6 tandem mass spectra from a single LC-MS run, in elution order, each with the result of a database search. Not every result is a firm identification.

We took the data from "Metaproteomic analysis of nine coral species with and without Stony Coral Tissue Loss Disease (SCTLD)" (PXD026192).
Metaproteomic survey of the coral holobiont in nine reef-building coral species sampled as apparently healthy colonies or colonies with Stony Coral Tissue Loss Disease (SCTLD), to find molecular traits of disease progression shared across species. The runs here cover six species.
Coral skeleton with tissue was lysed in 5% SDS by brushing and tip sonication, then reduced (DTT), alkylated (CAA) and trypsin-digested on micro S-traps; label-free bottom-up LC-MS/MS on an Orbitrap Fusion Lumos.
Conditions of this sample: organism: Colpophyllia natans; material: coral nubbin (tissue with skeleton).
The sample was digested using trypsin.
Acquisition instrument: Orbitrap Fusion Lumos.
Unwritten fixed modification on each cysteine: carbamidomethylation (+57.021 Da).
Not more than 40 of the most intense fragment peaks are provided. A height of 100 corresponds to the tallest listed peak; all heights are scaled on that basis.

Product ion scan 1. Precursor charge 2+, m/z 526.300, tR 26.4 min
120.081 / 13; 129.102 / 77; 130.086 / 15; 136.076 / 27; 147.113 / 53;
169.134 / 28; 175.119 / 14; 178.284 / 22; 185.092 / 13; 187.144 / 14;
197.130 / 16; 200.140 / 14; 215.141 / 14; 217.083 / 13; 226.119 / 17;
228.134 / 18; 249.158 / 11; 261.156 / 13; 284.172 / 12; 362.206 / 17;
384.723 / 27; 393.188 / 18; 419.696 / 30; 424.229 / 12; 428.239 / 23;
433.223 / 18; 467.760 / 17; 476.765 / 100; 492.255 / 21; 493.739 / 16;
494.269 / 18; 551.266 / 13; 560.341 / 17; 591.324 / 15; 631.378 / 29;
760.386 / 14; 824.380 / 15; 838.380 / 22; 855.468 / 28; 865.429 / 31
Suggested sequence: no confident match
Observed mass: 1050.585 Da

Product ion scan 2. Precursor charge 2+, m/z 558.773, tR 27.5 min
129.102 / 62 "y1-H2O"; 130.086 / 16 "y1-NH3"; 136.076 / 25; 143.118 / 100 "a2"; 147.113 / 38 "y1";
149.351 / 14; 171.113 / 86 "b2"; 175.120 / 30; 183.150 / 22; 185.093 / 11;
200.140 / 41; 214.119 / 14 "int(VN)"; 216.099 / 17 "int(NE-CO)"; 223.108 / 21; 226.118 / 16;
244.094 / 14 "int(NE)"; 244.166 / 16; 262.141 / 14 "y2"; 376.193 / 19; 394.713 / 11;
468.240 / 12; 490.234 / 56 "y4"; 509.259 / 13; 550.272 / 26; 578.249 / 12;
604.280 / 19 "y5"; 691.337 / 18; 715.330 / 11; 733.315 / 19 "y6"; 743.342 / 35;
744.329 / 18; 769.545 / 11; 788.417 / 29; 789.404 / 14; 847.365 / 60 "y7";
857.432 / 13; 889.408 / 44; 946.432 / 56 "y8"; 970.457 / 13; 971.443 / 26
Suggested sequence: AVVNENPMDK, 0.98
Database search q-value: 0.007; Observed mass: 1115.531 Da

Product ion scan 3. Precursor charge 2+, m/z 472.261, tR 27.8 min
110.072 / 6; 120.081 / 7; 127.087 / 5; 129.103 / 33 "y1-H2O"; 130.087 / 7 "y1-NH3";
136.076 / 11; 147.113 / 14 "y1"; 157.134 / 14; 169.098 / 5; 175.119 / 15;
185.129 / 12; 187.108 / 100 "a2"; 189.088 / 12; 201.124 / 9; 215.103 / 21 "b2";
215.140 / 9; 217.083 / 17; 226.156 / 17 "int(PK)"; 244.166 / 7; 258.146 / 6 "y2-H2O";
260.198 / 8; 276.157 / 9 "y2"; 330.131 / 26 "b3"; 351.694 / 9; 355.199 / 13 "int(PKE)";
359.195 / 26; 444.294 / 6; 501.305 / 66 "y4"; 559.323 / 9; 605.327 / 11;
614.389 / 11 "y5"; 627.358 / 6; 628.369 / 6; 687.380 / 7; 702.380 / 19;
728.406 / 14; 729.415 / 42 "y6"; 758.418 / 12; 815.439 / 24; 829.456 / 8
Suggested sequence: DVDIPKEK, 0.90
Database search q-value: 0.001; Observed mass: 942.507 Da

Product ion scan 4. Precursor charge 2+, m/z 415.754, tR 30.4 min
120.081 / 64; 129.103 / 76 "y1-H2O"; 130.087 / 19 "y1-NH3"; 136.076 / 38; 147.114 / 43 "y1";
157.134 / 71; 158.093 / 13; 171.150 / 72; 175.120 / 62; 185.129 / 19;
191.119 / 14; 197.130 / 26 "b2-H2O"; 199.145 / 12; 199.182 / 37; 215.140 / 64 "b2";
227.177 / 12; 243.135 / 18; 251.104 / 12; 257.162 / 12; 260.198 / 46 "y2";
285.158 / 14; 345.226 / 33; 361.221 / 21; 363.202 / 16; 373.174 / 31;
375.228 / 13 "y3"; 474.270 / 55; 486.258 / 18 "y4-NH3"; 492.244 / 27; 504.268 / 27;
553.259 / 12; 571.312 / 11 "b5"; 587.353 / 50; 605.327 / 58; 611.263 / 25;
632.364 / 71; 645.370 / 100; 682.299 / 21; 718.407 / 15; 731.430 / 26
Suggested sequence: ITLQDLK, 0.75
Observed mass: 829.493 Da

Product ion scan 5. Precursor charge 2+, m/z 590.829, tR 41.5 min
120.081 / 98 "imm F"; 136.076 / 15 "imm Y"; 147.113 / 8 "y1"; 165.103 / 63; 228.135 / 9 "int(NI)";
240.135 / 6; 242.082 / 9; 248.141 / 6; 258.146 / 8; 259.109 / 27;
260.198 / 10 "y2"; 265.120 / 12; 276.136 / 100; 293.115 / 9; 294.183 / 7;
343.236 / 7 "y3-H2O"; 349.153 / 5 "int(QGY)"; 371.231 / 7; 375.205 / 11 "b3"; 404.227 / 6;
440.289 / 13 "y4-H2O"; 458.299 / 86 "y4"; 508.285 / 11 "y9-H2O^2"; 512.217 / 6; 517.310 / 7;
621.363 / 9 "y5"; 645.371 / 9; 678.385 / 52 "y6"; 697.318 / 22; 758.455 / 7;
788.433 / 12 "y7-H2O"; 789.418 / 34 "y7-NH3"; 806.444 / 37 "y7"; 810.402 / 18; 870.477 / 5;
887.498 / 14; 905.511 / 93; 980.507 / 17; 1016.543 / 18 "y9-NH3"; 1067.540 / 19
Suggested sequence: FNIQGYPTIK, 0.90
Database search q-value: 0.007; Observed mass: 1179.643 Da
Probably mixed in: ISGLIYEETR [z=2] - b3 258.15, b4 371.23, y5 697.32, y6 810.40, y8 980.51, y9 1067.54

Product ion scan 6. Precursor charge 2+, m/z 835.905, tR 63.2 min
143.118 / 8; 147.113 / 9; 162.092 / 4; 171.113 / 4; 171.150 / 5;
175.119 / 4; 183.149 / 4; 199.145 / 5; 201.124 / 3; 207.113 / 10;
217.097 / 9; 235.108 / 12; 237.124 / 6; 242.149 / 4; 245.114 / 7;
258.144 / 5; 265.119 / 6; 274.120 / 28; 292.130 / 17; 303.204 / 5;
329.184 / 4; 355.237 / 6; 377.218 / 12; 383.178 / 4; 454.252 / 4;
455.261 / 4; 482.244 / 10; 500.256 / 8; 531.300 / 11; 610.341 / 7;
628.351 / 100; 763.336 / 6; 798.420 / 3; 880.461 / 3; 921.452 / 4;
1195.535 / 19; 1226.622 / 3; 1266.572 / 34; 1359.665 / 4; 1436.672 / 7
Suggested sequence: not identified
Observed mass: 1669.795 Da